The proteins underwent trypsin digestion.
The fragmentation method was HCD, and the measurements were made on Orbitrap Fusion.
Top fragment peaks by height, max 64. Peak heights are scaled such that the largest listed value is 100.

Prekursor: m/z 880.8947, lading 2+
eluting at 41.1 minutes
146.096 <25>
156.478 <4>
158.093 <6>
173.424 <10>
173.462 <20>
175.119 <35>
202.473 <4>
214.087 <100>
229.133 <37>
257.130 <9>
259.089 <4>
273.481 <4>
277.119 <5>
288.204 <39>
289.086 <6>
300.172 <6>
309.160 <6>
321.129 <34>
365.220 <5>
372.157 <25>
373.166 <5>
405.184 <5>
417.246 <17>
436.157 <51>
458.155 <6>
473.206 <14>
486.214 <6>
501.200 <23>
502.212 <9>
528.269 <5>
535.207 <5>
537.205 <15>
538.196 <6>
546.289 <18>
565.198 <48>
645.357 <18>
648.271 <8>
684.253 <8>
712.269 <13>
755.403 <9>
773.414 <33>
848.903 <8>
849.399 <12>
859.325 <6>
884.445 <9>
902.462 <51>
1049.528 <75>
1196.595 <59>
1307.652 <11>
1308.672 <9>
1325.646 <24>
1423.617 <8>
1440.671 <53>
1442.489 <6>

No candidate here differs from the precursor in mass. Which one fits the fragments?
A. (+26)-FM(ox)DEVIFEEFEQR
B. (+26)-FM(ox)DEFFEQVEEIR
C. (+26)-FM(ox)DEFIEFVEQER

(+26)-FM(ox)DEFFEQVEEIR, choice B.

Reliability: 90%
Labelled peaks: 175.119 = y1 | 288.204 = y2 | 417.246 = y3 | 546.289 = y4 | 645.357 = y5 | 773.414 = y6 | 902.462 = y7 | 1049.528 = y8 | 1196.595 = y9 | 1325.646 = y10 | 1440.671 = y11 | 321.129 = b2 | 436.157 = b3 | 565.198 = b4 | 712.269 = b5 | 859.325 = b6 | 158.093 = y1-NH3 | 528.269 = y4-H2O | 755.403 = y6-H2O | 884.445 = y7-H2O | 1423.617 = y11-NH3 | 257.130 = b2-CH4SO | 372.157 = b3-CH4SO | 501.200 = b4-CH4SO | 648.271 = b5-CH4SO | 146.096 = a1 | 537.205 = a4 | 848.903 = precursor-CH4SO²⁺ | 277.119 = int. EF | 849.399 = precursor-CH4SO²⁺ 13C